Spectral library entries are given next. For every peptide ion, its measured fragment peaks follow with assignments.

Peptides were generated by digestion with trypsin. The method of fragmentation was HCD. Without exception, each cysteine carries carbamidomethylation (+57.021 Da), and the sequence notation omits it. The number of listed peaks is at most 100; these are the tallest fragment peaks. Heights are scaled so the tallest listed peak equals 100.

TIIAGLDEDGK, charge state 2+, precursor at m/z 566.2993
```
101.071 <10.3> = internal-AG-CO
102.055 <3.7> = imm E
104.071 <5.8>
110.071 <8.3>
120.081 <8.4>
122.081 <3.6>
129.066 <3.2> = internal-AG
129.102 <14.4> = y1-H2O+
130.087 <5.5> = y1-NH3+
133.060 <3.1>
136.076 <21.2>
141.102 <2.5>
142.122 <3.0>
143.118 <7.0> = internal-GL-CO
147.113 <9.2> = y1+
155.081 <3.0>
155.118 <3.4>
157.134 <8.9> = internal-IA-CO
169.134 <3.9>
171.112 <4.9> = internal-GL
173.092 <3.2>
173.129 <4.8>
175.092 <2.6>
175.105 <11.0>
175.122 <3.5>
183.076 <2.8>
183.113 <4.6>
183.149 <2.5>
185.129 <8.4> = internal-IA
185.165 <3.4>
187.144 <100.0> = a2+
197.129 <3.7> = b2-H2O+
199.180 <4.9>
200.103 <7.1>
200.139 <22.9>
201.123 <6.3> = internal-LD-CO
204.135 <7.7> = y2+
211.144 <4.3>
213.160 <2.5>
215.139 <51.6> = b2+
216.097 <2.5>
223.108 <2.6>
228.135 <4.6>
229.118 <3.9> = internal-LD
235.075 <6.2>
240.097 <3.0>
242.113 <4.0>
242.149 <4.3> = internal-IAG
244.166 <7.6>
245.077 <2.7> = internal-DE
246.145 <9.3>
250.087 <2.7>
304.096 <4.0>
307.145 <5.3>
311.172 <5.5>
319.161 <7.4> = y3+
322.106 <5.4>
328.178 <4.8>
328.224 <8.0> = b3+
329.155 <2.7>
348.190 <2.4>
377.713 <3.6>
417.180 <6.1>
430.195 <3.8> = y4-H2O+
448.204 <7.8> = y4+
510.242 <3.0>
527.223 <4.1>
548.300 <4.0>
556.285 <3.8>
556.824 <52.6>
563.227 <9.5> = y5+
575.320 <2.8>
639.345 <2.7>
646.355 <6.0>
655.354 <8.3>
671.369 <2.5>
676.318 <4.1> = y6+
690.291 <6.1>
714.343 <2.8>
715.326 <2.6> = y7-H2O+
717.371 <3.2>
726.410 <3.0>
733.336 <34.5> = y7+
747.375 <3.3>
754.420 <13.4>
777.387 <6.9>
803.389 <2.6>
804.373 <41.5> = y8+
823.359 <4.3>
839.421 <3.0>
867.507 <6.4>
887.495 <3.6>
904.429 <10.8>
910.544 <3.1>
917.455 <45.4> = y9+
931.504 <4.6>
938.536 <5.4>
977.509 <2.4>
1027.584 <9.4>
1034.527 <5.8>
```
Certainty: 99%

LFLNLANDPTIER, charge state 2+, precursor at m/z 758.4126
```
101.071 <28.1>
110.072 <9.8>
115.087 <6.7>
120.081 <81.0> = imm F
129.103 <19.2>
130.086 <9.6>
133.043 <8.4>
136.075 <28.7>
147.113 <12.8>
157.134 <6.7>
159.091 <10.6>
162.022 <12.0>
169.134 <19.0>
171.077 <8.2>
171.149 <21.2>
175.119 <19.4> = y1+
179.048 <38.7>
183.113 <6.0>
183.150 <6.4>
185.165 <14.3>
187.071 <6.3>
197.128 <10.2>
199.144 <13.3>
200.140 <8.8>
201.124 <14.4>
211.144 <7.4>
213.160 <7.3>
228.133 <32.3>
229.117 <7.8>
229.154 <14.3>
231.113 <13.1>
233.165 <55.0> = a2+
235.144 <9.6>
249.122 <8.4>
259.108 <13.6>
261.159 <58.3> = b2+
264.134 <6.4>
276.134 <12.3>
289.097 <13.0>
290.082 <18.6>
293.177 <7.3>
294.147 <7.1>
296.197 <6.5>
303.302 <6.8>
304.163 <8.8> = y2+
307.109 <6.4>
311.173 <6.0>
326.174 <6.2>
327.130 <6.1> = internal-NDP
341.219 <8.7> = internal-LNL
355.703 <8.8>
363.167 <7.4>
374.245 <7.3> = b3+
375.204 <11.1> = internal-FLN
387.165 <30.2>
405.179 <16.9>
410.177 <7.9>
419.241 <13.5>
426.201 <6.0>
429.221 <10.8>
443.261 <6.5>
444.273 <6.1>
448.251 <17.0>
471.257 <16.4> = b4-NH3+
488.287 <14.2> = b4+
555.274 <6.1>
558.775 <6.1>
563.278 <18.9> = y10-NH3++
600.285 <6.6>
615.344 <100.0> = y5+
643.352 <13.1>
659.353 <10.1>
676.361 <14.7>
730.380 <14.5> = y6+
731.371 <6.0>
740.379 <9.4>
790.424 <7.9>
823.430 <16.5>
825.377 <8.9>
840.426 <6.1>
841.424 <13.1>
843.413 <6.1>
844.413 <36.4> = y7+
857.433 <12.9>
915.451 <79.6> = y8+
938.455 <11.7>
1025.524 <9.9>
1026.505 <32.0>
1028.526 <36.0> = y9+
1035.493 <6.7>
1052.498 <41.2>
1114.611 <7.5>
1116.544 <14.9>
1125.536 <7.6> = y10-NH3+
1142.579 <38.3> = y10+
1158.559 <6.9>
1203.554 <7.9>
1252.652 <7.6>
1255.656 <28.9> = y11+
1256.632 <12.7>
```
Certainty: 99%

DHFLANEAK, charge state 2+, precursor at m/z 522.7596
```
101.071 <5.1>
102.056 <8.8> = imm E
110.072 <34.7> = imm H
120.081 <21.5> = imm F
129.102 <39.6> = y1-H2O+
130.086 <21.3> = y1-NH3+
136.076 <28.2>
136.086 <3.8>
138.067 <2.4>
143.119 <2.4>
147.113 <47.6> = y1+
157.135 <2.3>
158.092 <3.5> = internal-AN-CO
159.076 <2.8>
166.061 <7.4>
173.128 <4.7>
174.089 <2.5>
175.119 <13.0>
180.077 <3.2>
183.076 <2.6>
183.113 <4.3>
186.088 <3.4> = internal-AN
200.140 <3.6> = y2-H2O+
201.124 <7.2> = y2-NH3+
202.083 <2.3>
204.137 <2.7>
207.086 <2.5>
218.150 <25.7> = y2+
223.108 <7.4>
223.155 <15.9>
225.098 <23.7> = a2+
228.137 <2.1>
229.121 <3.5>
233.093 <2.8>
233.165 <4.2>
234.123 <2.7>
235.083 <10.4> = b2-H2O+
235.146 <3.1>
236.066 <11.5>
242.188 <3.3>
244.093 <4.7> = internal-NE
251.103 <3.7>
251.149 <10.3>
253.093 <100.0> = b2+
256.092 <2.4>
260.197 <13.6>
262.117 <20.1>
271.179 <3.2>
274.188 <4.5>
285.135 <2.5> = internal-HF
294.182 <2.9>
303.323 <3.2>
315.130 <7.9> = internal-ANE
347.198 <2.4> = y3+
348.211 <4.5>
354.154 <2.7>
355.162 <3.0>
369.179 <2.9>
376.210 <3.1>
382.151 <3.9> = b3-H2O+
397.206 <2.3>
400.160 <36.0> = b3+
400.214 <3.7>
408.270 <2.7>
433.733 <3.2>
444.212 <3.8> = y4-NH3+
446.239 <3.6> = internal-FLAN
458.231 <9.9>
461.235 <11.6> = y4+
465.243 <9.9> = y8++
494.269 <3.1>
504.298 <3.7>
505.279 <4.4>
513.241 <11.3> = b4+
513.760 <6.8> = parent-H2O++
514.254 <7.4> = parent-NH3++
532.274 <17.1> = y5+
558.301 <24.8>
575.284 <4.3>
584.285 <8.2> = b5+
593.330 <3.1>
596.308 <3.3>
613.332 <2.7>
645.358 <28.0> = y6+
664.367 <2.9>
698.324 <9.8> = b6+
729.406 <3.7>
743.378 <2.5>
759.409 <3.9>
775.406 <3.3> = y7-NH3+
792.426 <43.9> = y7+
793.442 <11.6>
798.439 <5.2>
802.397 <2.9>
809.360 <4.0> = b7-H2O+
815.438 <7.5>
827.368 <9.6> = b7+
880.427 <2.9>
930.478 <3.8>
989.146 <2.7>
```
Certainty: 99%

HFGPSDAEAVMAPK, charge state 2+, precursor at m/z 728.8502
```
101.071 <16.6>
104.053 <11.0> = imm M
110.071 <97.9> = imm H
120.081 <10.1> = imm F
129.102 <30.0> = y1-H2O+
129.460 <5.2>
130.087 <8.9> = y1-NH3+
134.820 <4.2>
136.076 <19.2>
138.066 <7.6>
147.113 <27.8> = y1+
169.097 <5.5> = internal-AP
171.150 <5.4>
175.119 <15.9>
182.358 <5.2>
185.091 <5.1> = internal-PS
185.128 <7.7>
187.243 <4.6>
200.139 <6.4>
201.123 <12.0>
215.139 <12.9>
226.155 <16.4> = y2-H2O+
240.138 <4.4>
244.165 <100.0> = y2+
257.139 <72.0> = a2+
270.148 <6.3>
274.103 <8.4> = internal-SDA
276.100 <5.3>
285.134 <94.6> = b2+
305.892 <5.0>
315.202 <22.2> = y3+
324.146 <13.6> = b3-H2O+
342.157 <7.4> = b3+
343.198 <31.8>
431.190 <5.2>
437.180 <8.1>
442.267 <10.2>
446.240 <12.8> = y4+
456.693 <8.0> = b9++
470.232 <5.7>
506.231 <9.3> = b10++
521.952 <5.3>
550.254 <9.8>
558.269 <9.3> = y11++
570.824 <5.4>
614.849 <6.3>
616.339 <11.6> = y6+
640.360 <4.8>
688.331 <11.0>
688.834 <11.2>
711.347 <9.9>
719.839 <9.0> = parent-H2O++
720.341 <27.0> = parent-NH3++
798.351 <6.2>
809.375 <6.4>
816.425 <10.3> = y8+
830.342 <7.8>
832.456 <5.4>
841.351 <11.0> = b8+
892.409 <8.1>
912.382 <23.1> = b9+
929.407 <9.2>
1011.457 <26.3> = b10+
1012.447 <13.7>
1040.516 <5.5>
1115.530 <9.7> = y11+
1142.492 <12.8> = b11+
1172.559 <55.2> = y12+
1213.530 <33.3> = b12+
1319.627 <11.5> = y13+
1320.627 <11.7> = y13+ M+1
```
Certainty: 99%

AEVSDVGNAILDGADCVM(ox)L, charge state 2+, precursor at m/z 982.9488
```
120.080 <10.1>
133.044 <6.9> = imm C(cam)
136.076 <11.7>
141.103 <4.6>
166.086 <8.2>
173.091 <6.9> = a2+
177.087 <4.7>
186.123 <10.5>
187.107 <16.2> = internal-VS
201.086 <27.3> = b2+
201.123 <5.4>
204.133 <7.3>
214.118 <11.0>
215.139 <29.3> = y2-CH4SO+
233.132 <15.8>
244.092 <7.5> = internal-DGA
245.128 <12.3>
247.110 <10.0> = internal-VM(ox)
260.106 <6.4> = internal-CV
261.126 <11.8> = y2-H2O+
276.066 <5.2> = internal-DC
279.137 <100.0> = y2+
284.124 <10.9> = internal-VSD-H2O
286.143 <4.6>
300.156 <15.7> = b3+
302.133 <9.2> = internal-VSD
303.301 <5.7>
303.334 <5.6>
316.153 <4.9> = internal-EVS
317.109 <9.2>
343.159 <14.5>
344.195 <8.3>
359.120 <5.2> = internal-DGAD
375.133 <7.8> = internal-DCV
378.206 <15.7> = y3+
387.187 <7.5> = b4+
407.141 <10.8> = internal-CVM(ox)
442.231 <14.6>
457.201 <8.1>
484.203 <13.5> = b5-H2O+
502.213 <21.4> = b5+
503.197 <7.6>
505.287 <7.8>
509.195 <6.7>
511.257 <4.5>
522.167 <10.7> = internal-DCVM(ox)
527.212 <11.3>
527.354 <9.9>
538.241 <8.7> = y4+
541.219 <6.7>
541.304 <5.7>
544.237 <9.3>
583.269 <7.7> = b6-H2O+
584.292 <6.2>
601.282 <13.0> = b6+
612.317 <9.3>
618.216 <12.3>
625.299 <5.0>
639.316 <4.7>
640.289 <8.5> = b7-H2O+
650.228 <5.3>
653.263 <5.4> = y5+
654.313 <4.8>
657.326 <6.3>
658.307 <6.0> = b7+
717.320 <7.7> = y7-CH4SO+
727.302 <6.6>
731.307 <6.4>
737.309 <4.7>
753.374 <5.8>
765.238 <10.8>
772.353 <11.5> = b8+
781.323 <9.8> = y7+
809.373 <5.4>
825.374 <11.3> = b9-H2O+
826.358 <16.3> = b9-NH3+
840.376 <4.8>
842.451 <4.5>
843.381 <31.3> = b9+
860.325 <5.0>
878.340 <10.3> = y8-H2O+
896.348 <8.4> = y8+
897.391 <5.0>
899.484 <10.9>
911.440 <5.2>
937.444 <4.7>
939.431 <12.2> = b10-NH3+
945.427 <7.8>
951.478 <5.1>
956.459 <17.8> = b10+
965.450 <4.8>
999.994 <9.7>
1009.423 <20.1> = y9+
1052.518 <5.0> = b11-NH3+
1058.529 <6.8>
1069.534 <10.2>
1251.701 <6.8>
1274.579 <6.5>
1388.677 <5.9>
1390.664 <5.8>
```
Certainty: 99%

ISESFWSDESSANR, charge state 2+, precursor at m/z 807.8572
```
101.072 <2.9>
102.055 <7.5> = imm E
110.071 <8.0>
116.824 <3.6>
120.081 <14.8> = imm F
129.102 <12.5>
136.062 <3.8>
136.076 <8.0>
147.113 <5.3>
155.118 <2.4>
159.092 <11.5> = imm W
173.128 <13.6> = a2+
175.119 <9.2> = y1+
183.113 <12.5> = b2-H2O+
189.087 <3.7> = internal-SE-CO
199.071 <8.7> = internal-SE-H2O
201.123 <15.7> = b2+
207.113 <2.8> = internal-SF-CO
210.249 <2.6>
216.099 <4.5>
217.081 <16.5> = internal-SE
235.108 <4.7> = internal-SF
242.187 <5.3>
253.092 <4.4>
261.159 <3.4>
286.103 <13.0> = internal-SES-H2O
289.163 <3.6> = y2+
293.524 <2.6>
303.301 <3.3>
303.334 <6.2>
304.115 <13.5> = internal-SES
312.155 <16.5> = b3-H2O+
320.170 <3.9>
330.175 <4.7>
332.108 <3.1> = internal-SDE
334.153 <5.0> = internal-FW
338.182 <5.2>
346.138 <4.2>
360.198 <4.3> = y3+
385.254 <2.7>
399.193 <8.1> = b4-H2O+
405.176 <4.8>
417.198 <4.9> = b4+
421.188 <4.4> = internal-SFW
433.171 <17.1>
447.231 <7.5> = y4+
451.179 <2.9> = internal-SESF
453.207 <4.9>
461.916 <2.9>
518.265 <3.8>
532.217 <3.3>
534.263 <17.5> = y5+
536.267 <4.9>
609.257 <3.2>
620.257 <3.4>
663.306 <28.7> = y6+
686.342 <3.4>
695.296 <3.2>
708.355 <12.5>
742.320 <3.1>
750.347 <4.2> = b6+
778.331 <24.5> = y7+
779.344 <5.6>
790.389 <3.7>
791.395 <4.0>
799.383 <4.1>
813.075 <3.0>
818.906 <2.9>
829.326 <2.9>
848.337 <4.9> = y8-NH3+
850.438 <5.5>
865.364 <100.0> = y8+
921.480 <4.9>
988.532 <5.3>
1033.430 <4.7> = y9-H2O+
1034.424 <5.4> = y9-NH3+
1050.512 <6.1>
1051.442 <93.0> = y9+
1053.435 <6.1>
1163.590 <4.2>
1198.505 <33.2> = y10+
1267.546 <4.4> = y11-H2O+
1278.628 <10.2>
1285.545 <26.0> = y11+
1414.592 <5.4> = y12+
1415.586 <7.6> = y12+ M+1
1501.610 <11.1> = y13+
```
Certainty: 99%